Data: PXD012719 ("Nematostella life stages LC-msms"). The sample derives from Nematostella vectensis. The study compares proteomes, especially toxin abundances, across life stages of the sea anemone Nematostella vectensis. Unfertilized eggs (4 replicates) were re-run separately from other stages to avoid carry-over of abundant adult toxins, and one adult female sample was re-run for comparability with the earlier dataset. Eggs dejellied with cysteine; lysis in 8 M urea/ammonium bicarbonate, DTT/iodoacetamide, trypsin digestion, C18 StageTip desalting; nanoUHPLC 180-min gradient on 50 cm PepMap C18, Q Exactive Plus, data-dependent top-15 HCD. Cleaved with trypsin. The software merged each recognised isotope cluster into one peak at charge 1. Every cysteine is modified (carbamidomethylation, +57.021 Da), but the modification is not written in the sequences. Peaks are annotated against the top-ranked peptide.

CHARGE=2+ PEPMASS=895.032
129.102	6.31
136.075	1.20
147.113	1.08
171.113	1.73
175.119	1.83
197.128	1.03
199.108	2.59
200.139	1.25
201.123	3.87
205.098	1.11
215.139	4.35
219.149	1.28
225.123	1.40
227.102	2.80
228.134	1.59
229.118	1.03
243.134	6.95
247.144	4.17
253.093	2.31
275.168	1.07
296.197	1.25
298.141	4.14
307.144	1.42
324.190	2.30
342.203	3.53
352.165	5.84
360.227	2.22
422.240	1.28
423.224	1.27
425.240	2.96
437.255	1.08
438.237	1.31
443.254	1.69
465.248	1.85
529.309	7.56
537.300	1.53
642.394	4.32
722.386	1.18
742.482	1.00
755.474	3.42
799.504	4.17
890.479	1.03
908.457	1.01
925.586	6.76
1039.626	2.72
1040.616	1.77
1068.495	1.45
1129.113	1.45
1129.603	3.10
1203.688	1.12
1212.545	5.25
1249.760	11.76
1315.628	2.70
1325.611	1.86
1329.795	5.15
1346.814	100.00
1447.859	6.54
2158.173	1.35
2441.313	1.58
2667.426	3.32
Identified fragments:
171.113,internal GL
175.119,y1
199.108,internal TP
200.139,internal LN-28
201.123,internal VT
215.139,a2
225.123,b2-18
228.134,internal LN
243.134,b2
324.190,b3-18
342.203,b3
422.240,internal PPLN
425.240,b4-18
443.254,b4
529.309,y5
642.394,y6
755.474,y7
925.586,y9
1039.626,y10
1249.760,y12
1329.795,y13-17
1346.814,y13
1447.859,y14
Peptide matches:
* ELVTPPLNGLILPGVTR	99%
Monoisotopic mass: 1788.0509 Da; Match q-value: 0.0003; Taxon: Nematostella vectensis